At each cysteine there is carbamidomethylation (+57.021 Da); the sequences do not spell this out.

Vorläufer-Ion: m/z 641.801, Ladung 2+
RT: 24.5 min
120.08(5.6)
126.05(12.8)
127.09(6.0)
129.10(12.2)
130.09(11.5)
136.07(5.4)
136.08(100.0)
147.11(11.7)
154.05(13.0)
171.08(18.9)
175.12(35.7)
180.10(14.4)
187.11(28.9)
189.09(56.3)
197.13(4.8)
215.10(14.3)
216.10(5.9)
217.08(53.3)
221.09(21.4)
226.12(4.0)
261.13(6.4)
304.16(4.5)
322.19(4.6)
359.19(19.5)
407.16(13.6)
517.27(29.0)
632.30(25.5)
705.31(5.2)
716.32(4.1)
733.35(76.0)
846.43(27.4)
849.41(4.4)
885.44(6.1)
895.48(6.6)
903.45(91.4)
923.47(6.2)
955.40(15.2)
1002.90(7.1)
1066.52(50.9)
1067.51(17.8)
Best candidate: SEYGLTDNVER
Confidence: very high
Modified residues: none
Formula: C53H83N15O22
Monoisotopic mass: 1281.5837 Da
Bonds covered: 8 of 10
Species: Homo sapiens
Termini: one end was not made by the enzyme
Residues whose order the peaks leave open: S1-E2, N8-V9
Identified fragments: imm(Y) = 136.08, y1 = 175.12, a2 = 189.09, b2 = 217.08, internal YG = 221.09, y2 = 304.16, y4 = 517.27, y5 = 632.30, y6-NH3 = 716.32, y6 = 733.35, y7 = 846.43, y8-H2O = 885.44, y8 = 903.45, y9 = 1066.52

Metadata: Sample from Homo sapiens. Experimental condition: strain: Hep3B; material: nuclear extract; genotype: stable Flag-OTUD5 overexpression; treatment: bait: Flag-OTUD5; medium: DMEM with 10% FBS; extract: anti-Flag M2 immunoprecipitation. enzyme=trypsin. MS2 spectra: HCD, acquired on Q Exactive HF.